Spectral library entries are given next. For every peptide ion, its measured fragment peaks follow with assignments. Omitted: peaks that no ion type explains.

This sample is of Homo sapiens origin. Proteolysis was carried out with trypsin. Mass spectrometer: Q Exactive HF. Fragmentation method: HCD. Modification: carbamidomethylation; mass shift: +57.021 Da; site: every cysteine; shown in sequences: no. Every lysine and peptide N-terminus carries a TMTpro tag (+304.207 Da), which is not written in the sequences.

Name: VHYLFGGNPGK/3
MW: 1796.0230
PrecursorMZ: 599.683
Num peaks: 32
110.072 294 imm. H
120.081 108 imm. F
136.076 895 imm. Y
155.082 27 int(PG)
205.098 43 int(FG)
229.094 27 int(GGN)
271.175 744 b2(2+)
273.135 25 int(HY-CO)
301.130 33 int(HY)
303.201 285 y3(2+)
305.215 184 cleaved tag
352.706 616 b3(2+)
376.161 33 int(FGGN)
376.288 93 a1
404.283 542 b1
409.249 172 b4(2+)
451.320 271 y1
482.784 28 b5(2+)
508.342 510 y2
513.348 109 a2
541.342 999 b2
587.383 27 y3-H2O
605.395 630 y3
676.411 98 a3
704.406 268 b3
719.443 32 y4
776.460 29 y5
817.491 108 b4
833.482 80 y6
964.553 25 b5
980.547 48 y7
1192.643 22 b8
Certainty: 99%

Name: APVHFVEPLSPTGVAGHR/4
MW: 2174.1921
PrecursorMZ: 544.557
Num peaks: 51
110.072 999 imm. H
120.081 91 imm. F
157.098 49 int(GV)
171.113 180 int(VA)
175.119 342 y1
181.097 83 int(PT-H2O)
183.150 111 int(PL-CO)
195.088 57 int(GH)
199.108 92 int(PT)
201.124 64 int(LS)
211.144 79 int(PL)
219.149 81 int(FV-CO)
238.119 82 int(PTG-H2O)
247.144 67 int(FV)
256.130 45 int(PTG)
280.165 86 int(PLS-H2O)
285.135 53 int(HF)
295.152 51 y2-NH3
298.176 101 int(PLS)
305.215 37 cleaved tag
312.178 45 y2
352.174 65 y3-NH3
355.220 883 b4(2+)
369.200 216 y3
376.252 267 b1
397.717 93 y8(2+)
423.210 62 y4-NH3
428.754 562 b5(2+)
440.237 479 y4
478.289 260 b6(2+)
478.790 271 b6(2+) M+1
513.246 44 int(HFVE)
539.306 121 y5
542.810 599 b7(2+)
572.374 734 b3
579.301 48 y6-NH3
591.337 159 b8(2+)
591.838 186 b8(2+) M+1
596.328 599 y6
679.363 41 y7-H2O
680.352 39 y7-NH3
682.388 39 b10-H2O(2+)
697.375 342 y7
709.432 171 b4
776.419 77 y8-H2O
794.429 294 y8
856.499 68 b5
881.461 89 y9
955.572 58 b6
1084.609 66 b7
1085.617 85 b7 M+1
Certainty: 99%

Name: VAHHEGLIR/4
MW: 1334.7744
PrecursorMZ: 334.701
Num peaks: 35
102.055 120 imm. E
110.072 999 imm. H
112.087 22 imm. R-NH3
158.093 60 y1-NH3
175.119 389 y1
181.109 84 int(AH-CO)
187.071 18 int(EG)
209.104 188 int(AH)
239.114 24 int(HE-CO)
247.131 28 int(HH-CO)
249.098 24 int(HE-H2O)
267.109 62 int(HE)
271.177 68 y2-NH3
275.125 72 int(HH)
288.203 274 y2
300.156 17 int(EGL)
305.215 558 cleaved tag
306.120 56 int(HEG-H2O)
324.131 18 int(HEG)
346.163 35 int(AHH)
362.709 89 y6(2+)
375.223 24 b4(2+)
376.288 111 a1
401.287 52 y3
404.283 232 b1
431.239 34 y7(2+)
437.215 25 int(HEGL)
458.309 184 y4
468.256 32 b6(2+)
475.320 124 b2
569.342 33 y5-H2O
584.385 65 a3
587.352 153 y5
612.380 186 b3
724.411 235 y6
Certainty: 99%

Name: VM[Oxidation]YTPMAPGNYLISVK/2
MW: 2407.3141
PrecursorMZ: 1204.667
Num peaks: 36
269.125 113 int(PGN)
300.138 46 int(PMA)
305.215 228 cleaved tag
376.288 368 a1
404.283 750 b1
432.188 104 int(PGNY)
451.321 811 y1
487.321 197 b2-CH4SO
545.274 132 int(PGNYL)
550.389 264 y2
551.319 229 b2
637.422 999 y3
650.386 259 b3-CH4SO
658.357 93 int(PGNYLI)
686.389 120 a3
714.384 254 b3
750.505 367 y4
751.434 605 b4-CH4SO
787.434 78 a4
797.424 53 b4-H2O
815.431 658 b4
863.591 172 y5
979.527 173 b6-CH4SO
1026.653 98 y6
1043.525 240 b6
1050.563 367 b7-CH4SO
1086.568 54 a7
1114.562 498 b7
1172.665 155 precursor-CH4SO(2+)
1276.763 38 y9-H2O
1277.754 46 y9-NH3
1294.772 568 y9
1365.810 119 y10
1481.743 40 b11-CH4SO
1593.904 314 y12
1694.950 57 y13
Certainty: 99%

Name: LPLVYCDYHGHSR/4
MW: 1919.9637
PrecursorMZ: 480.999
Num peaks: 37
110.072 379 imm. H
112.087 21 imm. R-NH3
136.076 500 imm. Y
158.092 19 y1-NH3
175.119 120 y1
183.150 44 int(PL-CO)
195.088 47 int(HG)
211.144 30 int(PL)
235.144 73 int(VY-CO)
262.151 53 y2
263.139 21 int(VY)
276.065 71 int(CD)
297.149 54 y5(2+)
301.130 26 int(YH)
305.215 183 cleaved tag
324.101 32 int(YC)
378.681 41 y6(2+)
390.304 151 a1
399.211 60 y3
418.299 999 b1
436.196 20 y7(2+)
439.129 83 int(YCD)
439.205 25 y4-NH3
456.232 258 y4
507.205 20 y8-H2O(2+)
507.699 34 y8-NH3(2+)
515.352 31 b2
516.210 101 y8(2+)
593.291 153 y5
597.742 79 y9(2+)
600.442 61 a3
628.436 235 b3
727.505 20 b4
756.355 114 y6
871.382 131 y7
1031.414 89 y8
1194.475 24 y9
Certainty: 99%